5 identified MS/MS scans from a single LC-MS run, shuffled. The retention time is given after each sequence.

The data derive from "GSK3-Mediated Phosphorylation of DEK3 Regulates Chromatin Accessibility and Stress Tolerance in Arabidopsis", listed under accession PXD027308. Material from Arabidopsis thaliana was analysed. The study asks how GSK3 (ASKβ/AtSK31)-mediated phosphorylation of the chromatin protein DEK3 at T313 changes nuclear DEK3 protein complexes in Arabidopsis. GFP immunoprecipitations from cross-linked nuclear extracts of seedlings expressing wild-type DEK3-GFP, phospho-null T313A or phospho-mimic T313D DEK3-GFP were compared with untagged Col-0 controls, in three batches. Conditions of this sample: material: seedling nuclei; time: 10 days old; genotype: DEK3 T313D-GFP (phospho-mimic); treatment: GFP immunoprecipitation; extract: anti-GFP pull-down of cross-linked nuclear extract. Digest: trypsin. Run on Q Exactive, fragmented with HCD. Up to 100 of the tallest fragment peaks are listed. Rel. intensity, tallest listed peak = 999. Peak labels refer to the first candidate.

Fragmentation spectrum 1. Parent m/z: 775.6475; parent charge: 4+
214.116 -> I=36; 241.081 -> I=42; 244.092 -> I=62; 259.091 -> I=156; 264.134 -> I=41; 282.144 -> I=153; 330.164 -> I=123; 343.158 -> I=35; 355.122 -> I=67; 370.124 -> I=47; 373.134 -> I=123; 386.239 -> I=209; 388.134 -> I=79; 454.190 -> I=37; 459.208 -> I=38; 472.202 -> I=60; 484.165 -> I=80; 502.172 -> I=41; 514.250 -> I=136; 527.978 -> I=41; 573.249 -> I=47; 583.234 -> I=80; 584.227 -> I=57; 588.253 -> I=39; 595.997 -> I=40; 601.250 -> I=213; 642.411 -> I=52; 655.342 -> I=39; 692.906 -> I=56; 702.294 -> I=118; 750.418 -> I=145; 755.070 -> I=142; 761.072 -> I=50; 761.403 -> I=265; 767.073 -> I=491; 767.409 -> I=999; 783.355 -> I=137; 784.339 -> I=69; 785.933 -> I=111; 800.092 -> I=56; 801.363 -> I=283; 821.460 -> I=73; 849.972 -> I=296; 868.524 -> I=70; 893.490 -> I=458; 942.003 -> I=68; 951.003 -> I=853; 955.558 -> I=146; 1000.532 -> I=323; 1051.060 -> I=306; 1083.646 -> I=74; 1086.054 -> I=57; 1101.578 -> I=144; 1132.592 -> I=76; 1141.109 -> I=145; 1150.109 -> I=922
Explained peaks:
- y4, 386.239
- y8, 868.524
- y9, 955.558
- y10, 1083.646
- y13++, 692.906
- y14++, 750.418
- y15++, 785.933
- y16++, 821.460
- y17++, 849.972
- y18++, 893.490
- y18+++, 595.997
- y19++, 951.003
- y20++, 1000.532
- y21++, 1051.060
- y22++, 1101.578
- y23++, 1150.109
- y23+++, 767.073
- y24+++, 800.092
- b3, 330.164
- b4, 459.208
- b5, 588.253
- b6, 702.294
- b7, 801.363
- y19-H2O++, 942.003
- y23-H2O++, 1141.109
- b7-H2O, 783.355
- b7-NH3, 784.339
- internal NV, 214.116
- internal EE-H2O, 241.081
- internal EN, 244.092
- internal EE, 259.091
- internal EEN-H2O, 355.122
- internal EEE-H2O, 370.124
- internal EEN, 373.134
- internal EEE, 388.134
- internal EENV, 472.202
- internal PTTVD, 514.250
- y23+++ isotope, 767.409
Peptide candidates:
- SIEEENVPTTVDSGAADTTVKSPEKKPAAK, 99%
RT: 70.4 min

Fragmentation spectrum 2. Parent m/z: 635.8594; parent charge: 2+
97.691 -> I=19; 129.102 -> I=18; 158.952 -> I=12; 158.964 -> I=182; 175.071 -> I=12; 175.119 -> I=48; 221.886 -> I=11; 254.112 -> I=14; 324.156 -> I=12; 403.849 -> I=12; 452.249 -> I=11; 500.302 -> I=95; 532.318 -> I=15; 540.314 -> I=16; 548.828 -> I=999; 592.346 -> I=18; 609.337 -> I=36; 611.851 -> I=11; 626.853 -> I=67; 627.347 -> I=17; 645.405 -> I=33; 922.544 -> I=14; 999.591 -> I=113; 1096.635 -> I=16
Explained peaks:
- y1, 175.119
- y4, 532.318
- y5, 645.405
- y8, 999.591
- y8++, 500.302
- y9++, 548.828
- y10++, 592.346
- b2, 175.071
- y9-NH3++, 540.314
- b3-H2O, 254.112
- p-H2O++, 626.853
- p-NH3++, 627.347
- internal PPE, 324.156
- internal PPEK, 452.249
Peptide candidates:
- SSPPEKITQKR, 99%
RT: 20.2 min

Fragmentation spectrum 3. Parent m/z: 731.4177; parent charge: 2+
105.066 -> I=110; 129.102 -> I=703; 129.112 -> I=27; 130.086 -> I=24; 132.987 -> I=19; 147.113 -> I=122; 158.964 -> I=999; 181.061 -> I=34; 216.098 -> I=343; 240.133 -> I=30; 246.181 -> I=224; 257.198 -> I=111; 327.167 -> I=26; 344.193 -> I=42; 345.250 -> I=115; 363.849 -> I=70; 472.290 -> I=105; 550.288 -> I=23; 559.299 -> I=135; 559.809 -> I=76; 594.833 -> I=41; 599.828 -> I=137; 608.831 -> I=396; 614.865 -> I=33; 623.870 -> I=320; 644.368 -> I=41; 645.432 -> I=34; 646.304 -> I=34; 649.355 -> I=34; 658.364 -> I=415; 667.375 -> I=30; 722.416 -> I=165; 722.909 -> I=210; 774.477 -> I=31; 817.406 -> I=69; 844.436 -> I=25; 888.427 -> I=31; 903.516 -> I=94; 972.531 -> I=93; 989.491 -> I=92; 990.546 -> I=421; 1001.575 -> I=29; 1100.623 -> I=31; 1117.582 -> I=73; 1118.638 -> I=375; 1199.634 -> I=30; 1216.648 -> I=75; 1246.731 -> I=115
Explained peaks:
- y1, 147.113
- y2, 246.181
- y3, 345.250
- y6, 645.432
- y7, 774.477
- y8, 903.516
- y9, 990.546
- y10, 1118.638
- y11, 1246.731
- y11++, 623.870
- b2, 216.098
- b3, 344.193
- b4, 472.290
- b7, 817.406
- b9, 989.491
- b10, 1117.582
- b10++, 559.299
- b11, 1216.648
- b11++, 608.831
- b12++, 658.364
- y1-H2O, 129.102
- y1-NH3, 130.086
- y9-H2O, 972.531
- y10-H2O, 1100.623
- y11-H2O++, 614.865
- b3-NH3, 327.167
- b10-H2O++, 550.288
- b11-NH3, 1199.634
- b11-H2O++, 599.828
- b12-H2O++, 649.355
- p-H2O++, 722.416
- p-NH3++, 722.909
- internal KK, 257.198
Peptide candidates:
- SQKKSEEATKVVK, 99%
RT: 12.0 min

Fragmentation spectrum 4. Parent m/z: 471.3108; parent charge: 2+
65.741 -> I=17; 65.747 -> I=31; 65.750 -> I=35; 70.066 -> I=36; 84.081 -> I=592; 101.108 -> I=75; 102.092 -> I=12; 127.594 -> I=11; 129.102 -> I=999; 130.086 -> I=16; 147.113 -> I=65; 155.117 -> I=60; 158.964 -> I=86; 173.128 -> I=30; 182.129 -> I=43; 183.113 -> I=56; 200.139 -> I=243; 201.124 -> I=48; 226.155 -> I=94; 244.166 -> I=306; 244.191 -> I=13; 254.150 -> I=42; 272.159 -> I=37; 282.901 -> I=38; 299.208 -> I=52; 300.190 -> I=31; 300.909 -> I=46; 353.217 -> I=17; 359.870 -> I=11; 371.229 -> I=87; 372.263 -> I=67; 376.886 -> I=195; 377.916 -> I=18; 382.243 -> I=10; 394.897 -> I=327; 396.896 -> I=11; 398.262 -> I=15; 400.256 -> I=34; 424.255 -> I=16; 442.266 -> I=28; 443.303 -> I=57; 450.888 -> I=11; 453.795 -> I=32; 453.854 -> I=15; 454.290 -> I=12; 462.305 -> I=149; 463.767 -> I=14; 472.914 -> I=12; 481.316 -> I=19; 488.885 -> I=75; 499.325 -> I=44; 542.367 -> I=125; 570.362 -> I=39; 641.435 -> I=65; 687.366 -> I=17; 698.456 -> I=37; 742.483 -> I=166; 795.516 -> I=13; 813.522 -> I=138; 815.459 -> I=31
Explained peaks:
- y1, 147.113
- y2, 244.166
- y3, 372.263
- y4, 443.303
- y5, 542.367
- y6, 641.435
- y7, 742.483
- y8, 813.522
- b2, 200.139
- b4, 400.256
- b5, 499.325
- b6, 570.362
- b7, 698.456
- b8, 795.516
- b8++, 398.262
- y1-H2O, 129.102
- y1-NH3, 130.086
- y2-H2O, 226.155
- b2-H2O, 182.129
- b2-NH3, 183.113
- b4-H2O, 382.243
- b5-H2O, 481.316
- a1, 101.108
- p-H2O++, 462.305
- internal ATV-H2O, 254.150
- internal ATV, 272.159
- internal VAK, 299.208
- internal TVV, 300.190
- internal ATVV, 371.229
- imm P, 70.066
- imm K-NH3, 84.081
Peptide candidates:
- KATVVAKPK, 99%
RT: 11.6 min

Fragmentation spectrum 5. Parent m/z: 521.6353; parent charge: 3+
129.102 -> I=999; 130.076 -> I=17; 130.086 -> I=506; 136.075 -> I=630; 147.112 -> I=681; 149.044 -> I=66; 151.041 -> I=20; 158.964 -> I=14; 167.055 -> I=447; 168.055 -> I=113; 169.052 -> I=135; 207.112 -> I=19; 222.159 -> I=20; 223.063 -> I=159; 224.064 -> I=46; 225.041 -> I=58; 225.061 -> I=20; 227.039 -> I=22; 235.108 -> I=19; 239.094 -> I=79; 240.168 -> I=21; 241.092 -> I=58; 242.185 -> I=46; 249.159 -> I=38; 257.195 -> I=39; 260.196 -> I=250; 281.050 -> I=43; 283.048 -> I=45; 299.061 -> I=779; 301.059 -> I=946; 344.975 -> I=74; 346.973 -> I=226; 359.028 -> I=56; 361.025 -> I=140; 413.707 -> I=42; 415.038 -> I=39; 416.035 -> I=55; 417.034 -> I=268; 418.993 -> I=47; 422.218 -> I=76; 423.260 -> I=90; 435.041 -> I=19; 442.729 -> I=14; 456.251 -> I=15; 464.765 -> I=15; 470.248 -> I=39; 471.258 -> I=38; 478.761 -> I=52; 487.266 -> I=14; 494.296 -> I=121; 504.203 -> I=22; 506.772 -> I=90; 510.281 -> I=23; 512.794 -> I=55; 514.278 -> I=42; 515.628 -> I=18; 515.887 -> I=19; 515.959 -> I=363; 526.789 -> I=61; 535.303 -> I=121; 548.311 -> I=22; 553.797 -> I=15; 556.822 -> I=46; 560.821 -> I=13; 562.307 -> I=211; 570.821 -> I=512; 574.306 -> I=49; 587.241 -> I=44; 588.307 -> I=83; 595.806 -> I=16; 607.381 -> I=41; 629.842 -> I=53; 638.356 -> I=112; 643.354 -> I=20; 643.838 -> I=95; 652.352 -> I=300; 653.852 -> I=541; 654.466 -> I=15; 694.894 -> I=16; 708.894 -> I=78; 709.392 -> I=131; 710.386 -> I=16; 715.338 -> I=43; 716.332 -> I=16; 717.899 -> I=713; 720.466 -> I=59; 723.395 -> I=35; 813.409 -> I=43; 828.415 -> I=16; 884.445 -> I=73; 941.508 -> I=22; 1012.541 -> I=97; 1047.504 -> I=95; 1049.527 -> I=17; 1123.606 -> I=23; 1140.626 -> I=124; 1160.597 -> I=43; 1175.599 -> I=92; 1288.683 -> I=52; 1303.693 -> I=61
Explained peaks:
- y1, 147.112
- y2, 260.196
- y3, 423.260
- y4, 494.296
- y5, 607.381
- y6, 720.466
- y9++, 560.821
- y11++, 653.852
- y12++, 717.899
- b2, 257.195
- b2++, 129.102
- b7++, 422.218
- b8++, 478.761
- b9++, 535.303
- b10, 1140.626
- b10++, 570.821
- b11, 1303.693
- b11++, 652.352
- b12++, 708.894
- y1-NH3, 130.086
- y2-H2O, 242.185
- y11-H2O, 1288.683
- y12-NH3++, 709.392
- b2-NH3, 240.168
- b7-NH3++, 413.707
- b8-NH3++, 470.248
- b9-NH3++, 526.789
- b10-NH3, 1123.606
- b10-NH3++, 562.307
- b11-NH3++, 643.838
- p-H2O+++, 515.628
- p-NH3+++, 515.959
- internal AY-CO, 207.112
- internal AY, 235.108
- imm Y, 136.075
Peptide candidates:
- KKGEREDLIAYLK, 99%
RT: 78.6 min